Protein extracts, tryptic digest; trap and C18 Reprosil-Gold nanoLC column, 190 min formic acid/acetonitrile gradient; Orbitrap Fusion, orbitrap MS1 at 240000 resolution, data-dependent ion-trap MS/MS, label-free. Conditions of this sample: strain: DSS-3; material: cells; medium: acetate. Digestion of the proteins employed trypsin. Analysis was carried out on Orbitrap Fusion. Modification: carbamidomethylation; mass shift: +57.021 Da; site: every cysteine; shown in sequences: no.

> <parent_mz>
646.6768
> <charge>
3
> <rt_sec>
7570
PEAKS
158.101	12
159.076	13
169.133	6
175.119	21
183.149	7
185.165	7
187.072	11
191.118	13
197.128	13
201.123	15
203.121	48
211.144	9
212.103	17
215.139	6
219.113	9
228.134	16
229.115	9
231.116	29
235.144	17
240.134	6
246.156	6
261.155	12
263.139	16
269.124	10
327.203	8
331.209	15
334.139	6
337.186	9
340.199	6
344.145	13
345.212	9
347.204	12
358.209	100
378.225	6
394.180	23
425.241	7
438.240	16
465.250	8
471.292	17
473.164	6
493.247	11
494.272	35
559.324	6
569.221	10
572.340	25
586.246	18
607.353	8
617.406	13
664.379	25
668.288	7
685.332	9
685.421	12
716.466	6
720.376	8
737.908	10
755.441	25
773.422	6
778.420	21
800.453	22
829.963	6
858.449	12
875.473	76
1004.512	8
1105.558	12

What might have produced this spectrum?
MVYVLNLTEPNGLFTAR (secure, 99%)

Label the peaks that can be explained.
y8 875.473
a2 203.121
y4 494.272
b2 231.116
y6 664.379
b3 394.180
y7 778.420
y1 175.119
y8 2+ 438.240
y8-NH3 858.449
y10 1105.558
y3 347.204
b4 493.247
int PNG 269.124
y9 1004.512
int VLN 327.203
y5 607.353
a4 465.250
b6 720.376
y2 246.156
Probably mixed in: DADGNLVLDDLDLTLPGGK (3+, m/z 647.66): b2 187.072, y3 261.155, y4 358.209, y5 471.292, b5 473.164, y6 572.340, b6 586.246, y7 685.421, y8 800.453